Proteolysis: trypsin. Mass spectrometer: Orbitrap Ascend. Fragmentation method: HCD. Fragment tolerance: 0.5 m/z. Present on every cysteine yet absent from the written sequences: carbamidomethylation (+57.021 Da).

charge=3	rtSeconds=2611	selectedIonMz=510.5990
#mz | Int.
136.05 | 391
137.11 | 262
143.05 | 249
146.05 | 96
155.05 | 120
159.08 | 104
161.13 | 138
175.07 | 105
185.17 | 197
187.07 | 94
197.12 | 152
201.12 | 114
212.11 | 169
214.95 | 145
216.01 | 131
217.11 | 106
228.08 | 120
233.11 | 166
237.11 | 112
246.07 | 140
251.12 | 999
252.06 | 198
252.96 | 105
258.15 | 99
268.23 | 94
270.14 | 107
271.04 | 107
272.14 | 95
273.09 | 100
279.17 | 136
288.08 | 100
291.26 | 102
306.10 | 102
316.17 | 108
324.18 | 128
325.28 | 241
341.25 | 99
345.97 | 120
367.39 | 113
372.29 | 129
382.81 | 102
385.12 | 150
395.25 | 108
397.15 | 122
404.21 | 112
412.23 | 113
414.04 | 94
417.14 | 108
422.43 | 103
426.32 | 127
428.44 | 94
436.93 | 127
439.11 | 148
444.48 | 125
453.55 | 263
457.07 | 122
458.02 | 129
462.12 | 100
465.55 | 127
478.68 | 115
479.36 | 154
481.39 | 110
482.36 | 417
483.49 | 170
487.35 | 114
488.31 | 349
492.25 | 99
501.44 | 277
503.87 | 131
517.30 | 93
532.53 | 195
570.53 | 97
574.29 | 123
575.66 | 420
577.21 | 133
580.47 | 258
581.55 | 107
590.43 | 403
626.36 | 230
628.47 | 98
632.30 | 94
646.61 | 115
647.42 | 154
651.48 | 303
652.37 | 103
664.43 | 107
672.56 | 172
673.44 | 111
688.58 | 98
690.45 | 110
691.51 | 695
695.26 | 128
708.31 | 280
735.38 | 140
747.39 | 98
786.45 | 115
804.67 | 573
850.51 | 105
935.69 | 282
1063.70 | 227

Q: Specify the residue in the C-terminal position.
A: Lysine, written K.

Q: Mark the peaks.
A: [(291.26, "y2 +K(+8)K(+8)"), (590.43, "y5 +GEL"), (691.51, "y6 +T"), (804.67, "y7 +L"), (935.69, "y8 +M"), (503.87, "y9²⁺ +A"), (1063.70, "y10 +G"), (532.53, "y10²⁺"), (575.66, "y11²⁺ +S"), (626.36, "y12²⁺ +T"), (279.17, "b2 +DY"), (688.58, "b13²⁺"), (251.12, "a2"), (136.05, "imm Y")]

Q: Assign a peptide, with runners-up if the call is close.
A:
1. DYTSGAMLTGELK(+8)K(+8), probability 0.99

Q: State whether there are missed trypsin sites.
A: No.

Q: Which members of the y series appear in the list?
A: y2, y5, y6, y7, y8, y9, y10, y11 and y12.